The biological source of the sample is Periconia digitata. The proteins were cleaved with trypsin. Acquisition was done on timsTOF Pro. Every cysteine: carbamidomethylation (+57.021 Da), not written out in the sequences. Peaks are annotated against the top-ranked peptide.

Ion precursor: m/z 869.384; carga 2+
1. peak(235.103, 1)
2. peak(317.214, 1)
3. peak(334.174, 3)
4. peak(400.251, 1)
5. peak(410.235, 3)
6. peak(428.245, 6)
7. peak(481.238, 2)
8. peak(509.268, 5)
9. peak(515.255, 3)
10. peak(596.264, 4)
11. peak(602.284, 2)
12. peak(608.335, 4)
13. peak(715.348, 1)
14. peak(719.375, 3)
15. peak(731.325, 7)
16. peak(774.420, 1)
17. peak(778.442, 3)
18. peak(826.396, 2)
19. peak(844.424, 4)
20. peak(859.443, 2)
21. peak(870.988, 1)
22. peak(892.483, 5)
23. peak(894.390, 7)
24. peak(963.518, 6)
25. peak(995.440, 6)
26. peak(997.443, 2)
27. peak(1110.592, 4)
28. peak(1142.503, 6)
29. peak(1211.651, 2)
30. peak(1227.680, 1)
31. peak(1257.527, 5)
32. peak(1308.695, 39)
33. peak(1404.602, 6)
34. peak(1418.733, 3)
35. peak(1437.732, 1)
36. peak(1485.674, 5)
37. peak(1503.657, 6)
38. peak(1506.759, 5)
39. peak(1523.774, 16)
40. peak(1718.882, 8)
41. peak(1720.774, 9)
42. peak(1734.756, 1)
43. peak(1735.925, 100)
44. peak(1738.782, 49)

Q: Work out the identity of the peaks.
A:
ion	m/z
b2	235.103
b3	334.174
b4	481.238
y5	515.255
b5	596.264
y6	602.284
y7	731.325
y8	894.390
y9	995.440
y10	1142.503
y11	1257.527
y12	1404.602
y13-H2O	1485.674
y13	1503.657

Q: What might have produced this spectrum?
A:
  YAVFDFTYESGEGPR [firm]
Probably mixed in: LVSQPTFANGLVGGFTK/2 at m/z 868.47, with b4 428.245, y5 509.268, y6 608.335, y8 778.442, y9 892.483, y10 963.518, y11 1110.592, y15 1523.774